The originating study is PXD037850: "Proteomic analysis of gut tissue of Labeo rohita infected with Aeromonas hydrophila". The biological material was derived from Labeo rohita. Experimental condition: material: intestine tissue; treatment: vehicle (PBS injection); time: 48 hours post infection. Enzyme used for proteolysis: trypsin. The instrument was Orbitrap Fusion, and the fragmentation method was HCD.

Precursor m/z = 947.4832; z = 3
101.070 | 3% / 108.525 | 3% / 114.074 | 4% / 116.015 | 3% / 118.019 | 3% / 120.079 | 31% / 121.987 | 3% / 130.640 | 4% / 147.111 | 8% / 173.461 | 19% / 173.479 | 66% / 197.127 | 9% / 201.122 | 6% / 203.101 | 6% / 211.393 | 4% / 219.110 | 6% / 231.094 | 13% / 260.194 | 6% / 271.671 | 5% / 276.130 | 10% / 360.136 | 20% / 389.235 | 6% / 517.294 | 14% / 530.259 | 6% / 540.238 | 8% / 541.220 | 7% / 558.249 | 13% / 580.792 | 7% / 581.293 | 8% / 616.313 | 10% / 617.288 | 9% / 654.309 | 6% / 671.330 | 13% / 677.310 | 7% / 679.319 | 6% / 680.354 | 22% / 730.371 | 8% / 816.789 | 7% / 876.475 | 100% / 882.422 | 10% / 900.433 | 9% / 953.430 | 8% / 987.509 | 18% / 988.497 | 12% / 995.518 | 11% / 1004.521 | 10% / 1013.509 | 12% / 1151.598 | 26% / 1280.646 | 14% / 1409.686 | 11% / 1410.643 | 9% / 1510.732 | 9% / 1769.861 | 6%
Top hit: LSENNIQTIFAVTEEFQPVYQELK
Estimated confidence: high
Mods: none; Elemental formula: C129H198N30O42; Share of listed intensity explained: 68%; Bonds covered: 16 of 23; Protein match: Integrin beta (H4Q32_004420, A0ABQ8MYC6); Protein's organism: Labeo rohita; Measured neutral mass: 2839.428 Da
Fragment assignments: {"y7": 876.48, "immonium F": 120.08, "y9": 1151.60, "y5": 680.35, "int. TEE": 360.14, "y8-NH3": 987.51, "y4": 517.29, "y10": 1280.65, "b6": 671.33, "int. TE": 231.09, "b5": 558.25, "b9": 1013.51, "y11": 1409.69, "int. FQ": 276.13, "b8-H2O": 882.42, "y8": 1004.52, "y12": 1510.73, "int. PVYQE": 617.29, "b8": 900.43, "int. PV": 197.13, "y1": 147.11, "int. PVYQEL": 730.37, "b5-H2O": 540.24, "b5-NH3": 541.22, "int. FA": 219.11, "b2": 201.12, "b6-NH3": 654.31, "y3": 389.24, "int. TE-CO": 203.10, "y2": 260.19, "immonium Q": 101.07}